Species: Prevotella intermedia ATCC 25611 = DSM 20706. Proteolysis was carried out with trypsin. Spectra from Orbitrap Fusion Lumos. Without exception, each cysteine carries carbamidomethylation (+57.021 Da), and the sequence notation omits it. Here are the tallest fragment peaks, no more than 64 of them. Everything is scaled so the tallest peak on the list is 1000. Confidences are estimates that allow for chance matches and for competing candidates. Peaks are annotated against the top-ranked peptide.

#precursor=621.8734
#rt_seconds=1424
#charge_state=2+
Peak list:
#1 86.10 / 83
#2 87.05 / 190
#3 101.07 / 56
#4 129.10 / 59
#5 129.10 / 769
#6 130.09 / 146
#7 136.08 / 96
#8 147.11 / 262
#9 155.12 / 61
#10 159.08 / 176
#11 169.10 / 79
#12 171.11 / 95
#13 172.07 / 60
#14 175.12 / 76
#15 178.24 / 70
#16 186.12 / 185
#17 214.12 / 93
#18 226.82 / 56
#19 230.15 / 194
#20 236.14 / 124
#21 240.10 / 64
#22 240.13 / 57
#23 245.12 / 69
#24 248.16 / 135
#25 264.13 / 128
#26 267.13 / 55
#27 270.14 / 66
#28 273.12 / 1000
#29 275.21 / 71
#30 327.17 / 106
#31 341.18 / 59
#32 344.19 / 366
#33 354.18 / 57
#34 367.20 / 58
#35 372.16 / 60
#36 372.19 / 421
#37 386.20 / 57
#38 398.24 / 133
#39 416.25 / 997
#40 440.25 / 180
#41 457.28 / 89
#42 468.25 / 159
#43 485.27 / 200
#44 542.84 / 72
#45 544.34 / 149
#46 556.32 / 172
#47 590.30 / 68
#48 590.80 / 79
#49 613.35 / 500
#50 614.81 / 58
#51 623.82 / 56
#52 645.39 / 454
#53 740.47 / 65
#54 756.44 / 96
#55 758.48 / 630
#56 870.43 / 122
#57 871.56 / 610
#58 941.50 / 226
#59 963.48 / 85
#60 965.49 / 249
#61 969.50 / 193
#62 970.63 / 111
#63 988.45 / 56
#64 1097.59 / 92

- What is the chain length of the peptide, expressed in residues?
  12 residues in total.

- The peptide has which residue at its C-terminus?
  K = lysine.

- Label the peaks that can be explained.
  y1 +K = 147.11, y2 +T = 248.16, y4 +PA = 416.25, y5 +K = 544.34, y6 +T = 645.39, y7 +I = 758.48, y8 +L = 871.56, y9 +V = 970.63, y10^2 +N = 542.84, b2 +TG = 159.08, b3 +N = 273.12, b4 +V = 372.19, b5 +L = 485.27, y1-H2O = 129.10, y1-NH3 = 130.09, y2-H2O = 230.15, y4-H2O = 398.24, y7-H2O = 740.47, b4-H2O = 354.18, b5-NH3 = 468.25, a3 = 245.12, a4 = 344.19, a5 = 457.28, internal PA = 169.10, internal GN = 172.07, internal NV-CO = 186.12, internal NV = 214.12, internal PAT = 270.14, immonium L/I = 86.10, immonium N = 87.05

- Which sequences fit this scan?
  - TGNVLITKPATK, 0.99